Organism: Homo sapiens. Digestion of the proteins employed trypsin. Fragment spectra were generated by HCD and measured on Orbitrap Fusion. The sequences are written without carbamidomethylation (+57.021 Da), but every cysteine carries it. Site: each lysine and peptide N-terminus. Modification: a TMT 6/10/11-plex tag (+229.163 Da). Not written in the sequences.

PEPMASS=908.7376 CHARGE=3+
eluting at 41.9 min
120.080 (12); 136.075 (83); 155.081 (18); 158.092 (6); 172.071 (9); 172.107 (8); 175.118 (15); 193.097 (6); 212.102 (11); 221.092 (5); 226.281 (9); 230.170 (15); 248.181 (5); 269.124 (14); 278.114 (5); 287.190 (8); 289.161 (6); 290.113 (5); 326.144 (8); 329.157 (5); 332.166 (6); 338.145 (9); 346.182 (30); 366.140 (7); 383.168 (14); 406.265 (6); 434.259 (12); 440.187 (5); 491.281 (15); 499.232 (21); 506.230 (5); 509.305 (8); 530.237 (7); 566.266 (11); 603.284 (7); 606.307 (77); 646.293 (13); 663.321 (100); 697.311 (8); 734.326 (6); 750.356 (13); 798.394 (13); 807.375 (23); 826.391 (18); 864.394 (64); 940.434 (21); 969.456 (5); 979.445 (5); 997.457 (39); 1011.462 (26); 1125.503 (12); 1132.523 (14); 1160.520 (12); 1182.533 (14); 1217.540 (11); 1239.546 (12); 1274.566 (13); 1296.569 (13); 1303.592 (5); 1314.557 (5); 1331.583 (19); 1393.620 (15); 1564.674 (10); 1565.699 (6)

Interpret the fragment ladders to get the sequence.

The precursor is at m/z 908.7376, its charge is 3+, and its neutral mass is 2723.191 Da.

y series, read from the C-terminus, starting from water plus a proton (19.018):
y1 175.118: +156.100 = R
y ion 289.161: +114.043 = perhaps N, or G + G
y ion 346.182: +57.021 = G
y ion 566.266: +220.084 = possibly G + Y
y ion 750.356: +184.090 = possibly P + S
y ion 807.375: +57.019 = G
y ion 864.394: +57.019 = G
y ion 1011.462: +147.068 = F
y ion 1125.503: +114.041 = N
y ion 1182.533: +57.030 = G
y ion 1239.546: +57.013 = G
y ion 1296.569: +57.023 = G
y ion 1393.620: +97.051 = P
y ion 1564.674: +171.054 = possibly G + N
Spacing between the final y ion and MH+: 1159.52 = a stretch that the mass alone does not identify

b series, N-terminal end first, starting from the mass of a proton (1.007):
b1 287.190: +286.183 = G with the terminal +229.16
b2 434.259: +147.069 = F
b3 491.281: +57.022 = G
b4 606.307: +115.026 = D
b5 663.321: +57.014 = G
b6 826.391: +163.070 = Y
b7 940.434: +114.043 = N
b8 997.457: +57.023 = G
b9 1160.520: +163.063 = Y
b10 1217.540: +57.020 = G
b11 1274.566: +57.026 = G
b12 1331.583: +57.017 = G

Sequence with mass gaps: GFGDGYNGYGGGPGGGNFGG(184.090 Da)(220.084 Da)G(114.043 Da)R.

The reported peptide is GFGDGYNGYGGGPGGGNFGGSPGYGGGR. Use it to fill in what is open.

- SP: calculated 184.085, observed 184.090
- GY: calculated 220.085, observed 220.084
- GG: calculated 114.043, observed 114.043
The whole peptide comes to 2723.195 Da, against 2723.191 measured.

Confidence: firm, 99%
Fragment ions: 175.118 = y1 +R, 289.161 = y3 +GG, 346.182 = y4 +G, 566.266 = y6 +GY, 332.166 = y7++ +P, 750.356 = y8 +S, 807.375 = y9 +G, 864.394 = y10 +G, 1011.462 = y11 +F, 506.230 = y11++, 1125.503 = y12 +N, 1182.533 = y13 +G, 1239.546 = y14 +G, 1296.569 = y15 +G, 1393.620 = y16 +P, 697.311 = y16++, 1564.674 = y19 +GGG, 287.190 = b1 +G, 434.259 = b2 +F, 491.281 = b3 +G, 606.307 = b4 +D, 663.321 = b5 +G, 826.391 = b6 +Y, 940.434 = b7 +N, 997.457 = b8 +G, 1160.520 = b9 +Y, 1217.540 = b10 +G, 1274.566 = b11 +G, 1331.583 = b12 +G, 158.092 = y1-NH3, 329.157 = y4-NH3, 646.293 = y7-NH3, 979.445 = b8-H2O, 1314.557 = b12-NH3, 406.265 = a2, 798.394 = a6, 969.456 = a8, 1132.523 = a9, 1303.592 = a12, 155.081 = int GP, 172.071 = int NG, 193.097 = int GY-CO, 212.102 = int GGP, 221.092 = int GY, 269.124 = int GGGP, 278.114 = int YN, 383.168 = int PGGGN, 530.237 = int PGGGNF, 120.080 = F immonium, 136.075 = Y immonium, 230.170 = cleaved tag